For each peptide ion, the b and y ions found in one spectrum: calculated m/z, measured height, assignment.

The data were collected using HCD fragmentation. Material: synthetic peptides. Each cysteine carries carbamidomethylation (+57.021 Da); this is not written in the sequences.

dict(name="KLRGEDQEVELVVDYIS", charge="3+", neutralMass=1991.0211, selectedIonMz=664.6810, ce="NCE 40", msms=[(106.0499, 19, "y1"), (219.1339, 15, "y2"), (242.1863, 6, "b2"), (414.2221, 3, "b7++"), (478.7434, 31, "b8++"), (528.2776, 36, "b9++"), (592.7990, 100, "b10++"), (649.3409, 69, "b11++"), (698.8752, 16, "b12++"), (699.3784, 30, "b6"), (748.4094, 4, "b13++"), (827.4370, 10, "b7"), (956.4796, 21, "b8"), (1055.5480, 12, "b9"), (1184.5906, 19, "b10"), (1297.6747, 5, "b11")])

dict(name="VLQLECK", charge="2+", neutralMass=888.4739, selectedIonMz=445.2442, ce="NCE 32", msms=[(147.1128, 12, "y1"), (213.1598, 29, "b2"), (275.1387, 1, "y4++"), (307.1435, 100, "y2"), (339.1680, 2, "y5++"), (341.2183, 7, "b3"), (395.7100, 4, "y6++"), (436.1860, 31, "y3"), (454.3024, 1, "b4"), (549.2701, 60, "y4"), (677.3287, 55, "y5"), (790.4128, 36, "y6")])

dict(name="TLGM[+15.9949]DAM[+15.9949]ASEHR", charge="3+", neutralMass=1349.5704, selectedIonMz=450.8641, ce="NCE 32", msms=[(156.5926, 9, "y2++"), (175.1190, 63, "y1"), (215.1390, 65, "b2"), (312.1779, 78, "y2"), (409.1847, 17, "y7++"), (441.2205, 26, "y3"), (466.6982, 25, "y8++"), (528.2525, 79, "y4"), (568.7266, 85, "y10++"), (599.2896, 100, "y5"), (746.3250, 52, "y6"), (817.3621, 23, "y7"), (932.3890, 32, "y8")])

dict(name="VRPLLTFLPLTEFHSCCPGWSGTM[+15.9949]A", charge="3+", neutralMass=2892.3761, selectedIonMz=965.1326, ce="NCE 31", msms=[(237.0903, 100, "y2"), (256.1768, 15, "b2"), (338.1380, 18, "y3"), (395.1595, 10, "y4"), (470.8026, 10, "b8++"), (482.1915, 28, "y5"), (579.3977, 11, "b5"), (680.4454, 11, "b6"), (822.3451, 24, "y8"), (827.5138, 38, "b7"), (832.9798, 9, "b14++"), (876.4958, 23, "b15++"), (940.5978, 88, "b8"), (956.5111, 23, "b16++"), (1036.5265, 44, "b17++"), (1113.5636, 58, "b19++"), (1150.7346, 15, "b10"), (1206.6031, 15, "b20++"), (1250.1193, 16, "b21++"), (1278.6300, 12, "b22++"), (1380.8250, 29, "b12"), (1527.8933, 33, "b13"), (1664.9523, 19, "b14")])

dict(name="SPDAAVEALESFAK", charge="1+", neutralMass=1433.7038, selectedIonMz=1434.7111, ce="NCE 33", msms=[(147.1128, 9, "y1"), (218.1499, 17, "y2"), (300.1190, 24, "b3"), (365.2183, 16, "y3"), (371.1561, 35, "b4"), (442.1932, 100, "b5"), (452.2504, 47, "y4"), (541.2617, 60, "b6"), (581.2930, 32, "y5"), (670.3043, 73, "b7"), (694.3770, 43, "y6"), (741.3414, 84, "b8"), (765.4141, 36, "y7"), (854.4254, 26, "b9"), (894.4567, 36, "y8"), (983.4680, 19, "b10"), (993.5251, 19, "y9"), (1064.5623, 13, "y10"), (1135.5994, 16, "y11")])

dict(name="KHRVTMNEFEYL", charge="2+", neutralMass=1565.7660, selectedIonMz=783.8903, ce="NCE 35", msms=[(132.1019, 30, "y1"), (266.1612, 11, "b2"), (295.1652, 82, "y2"), (422.2623, 21, "b3"), (434.2345, 28, "b7++"), (498.7558, 100, "b8++"), (521.3307, 7, "b4"), (572.2900, 68, "b9++"), (636.8113, 77, "b10++"), (718.3430, 9, "b11++"), (753.4188, 14, "b6"), (867.4618, 27, "b7"), (996.5043, 58, "b8"), (1143.5728, 24, "b9"), (1272.6154, 47, "b10")])

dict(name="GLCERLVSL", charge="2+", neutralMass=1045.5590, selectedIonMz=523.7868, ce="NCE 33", msms=[(132.1019, 34, "y1"), (171.1128, 15, "b2"), (219.1339, 81, "y2"), (308.6472, 5, "b5++"), (318.2024, 2, "y3"), (331.1435, 5, "b3"), (365.1892, 4, "b6++"), (414.7234, 1, "b7++"), (438.7340, 3, "y7++"), (458.2395, 1, "b8++"), (460.1860, 1, "b4"), (495.2761, 1, "y8++"), (587.3875, 11, "y5"), (616.2872, 28, "b5"), (716.4301, 32, "y6"), (729.3712, 38, "b6"), (828.4396, 55, "b7"), (876.4608, 100, "y7"), (915.4717, 16, "b8")])

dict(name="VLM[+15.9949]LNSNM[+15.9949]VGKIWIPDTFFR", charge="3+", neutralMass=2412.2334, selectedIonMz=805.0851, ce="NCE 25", msms=[(213.1598, 20, "b2"), (360.1952, 29, "b3"), (391.6952, 13, "y6++"), (570.3035, 12, "y4"), (610.3123, 13, "b11++"), (666.8544, 17, "b12++"), (759.8940, 28, "b13++"), (782.3832, 100, "y6"), (816.4360, 15, "b14++"), (895.4672, 23, "y7"), (913.9666, 20, "y15++"), (935.4325, 6, "b8"), (970.9880, 33, "y16++"), (1027.5300, 42, "y17++"), (1081.5465, 36, "y8"), (1101.0477, 37, "y18++"), (1332.7014, 7, "b12")])